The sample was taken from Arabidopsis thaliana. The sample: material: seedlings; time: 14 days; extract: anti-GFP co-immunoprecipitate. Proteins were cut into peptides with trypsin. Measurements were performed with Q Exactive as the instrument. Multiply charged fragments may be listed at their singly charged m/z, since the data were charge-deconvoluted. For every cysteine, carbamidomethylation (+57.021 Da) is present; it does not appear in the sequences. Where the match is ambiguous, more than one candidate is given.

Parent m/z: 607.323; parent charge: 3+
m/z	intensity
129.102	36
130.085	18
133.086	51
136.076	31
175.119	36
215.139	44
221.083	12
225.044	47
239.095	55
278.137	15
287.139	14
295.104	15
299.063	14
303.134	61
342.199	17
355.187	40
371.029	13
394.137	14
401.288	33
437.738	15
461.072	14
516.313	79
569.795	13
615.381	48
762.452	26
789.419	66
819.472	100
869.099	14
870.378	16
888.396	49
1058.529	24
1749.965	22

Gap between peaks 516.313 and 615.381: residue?
Taking the difference yields 99.068, in agreement with valine (V), residue mass 99.068.

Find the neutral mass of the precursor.
Taking the proton mass 1.00728 off the m/z and then multiplying by 3 gives 1818.947 Da.

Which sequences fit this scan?
LEGDRESTLGFVDLLR
How sure: confident, 99%

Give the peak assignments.
- y1 +R, 175.119
- y3 +LL, 401.288
- y4 +D, 516.313
- y5 +V, 615.381
- y6 +F, 762.452
- y7 +G, 819.472
- y14(2+), 789.419
- b8, 888.396
- a2, 215.139